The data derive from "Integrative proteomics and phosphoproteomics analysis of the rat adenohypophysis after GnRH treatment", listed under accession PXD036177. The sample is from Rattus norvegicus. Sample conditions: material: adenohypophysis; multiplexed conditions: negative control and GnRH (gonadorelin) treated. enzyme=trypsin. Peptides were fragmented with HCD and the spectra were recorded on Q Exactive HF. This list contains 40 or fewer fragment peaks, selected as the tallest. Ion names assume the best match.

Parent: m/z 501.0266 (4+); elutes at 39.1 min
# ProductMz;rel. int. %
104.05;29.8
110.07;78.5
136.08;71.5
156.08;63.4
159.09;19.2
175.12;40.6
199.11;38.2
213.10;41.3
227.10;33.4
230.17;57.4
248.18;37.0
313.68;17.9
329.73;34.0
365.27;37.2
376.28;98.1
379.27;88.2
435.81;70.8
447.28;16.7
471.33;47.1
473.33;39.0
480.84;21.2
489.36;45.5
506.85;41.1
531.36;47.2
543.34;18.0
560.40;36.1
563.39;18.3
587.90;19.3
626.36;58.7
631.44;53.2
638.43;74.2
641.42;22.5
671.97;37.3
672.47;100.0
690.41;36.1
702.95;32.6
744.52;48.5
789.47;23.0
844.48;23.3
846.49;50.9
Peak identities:
- 104.05: Imm-M
- 110.07: Imm-H
- 136.08: Imm-Y
- 175.12: y1
- 230.17: intact tag
- 313.68: y6++
- 447.28: b7++
- 626.36: y6
Sequences that fit:
#1 [TMT6plex]-HIVLSGGSTMYPGLPSR (60%)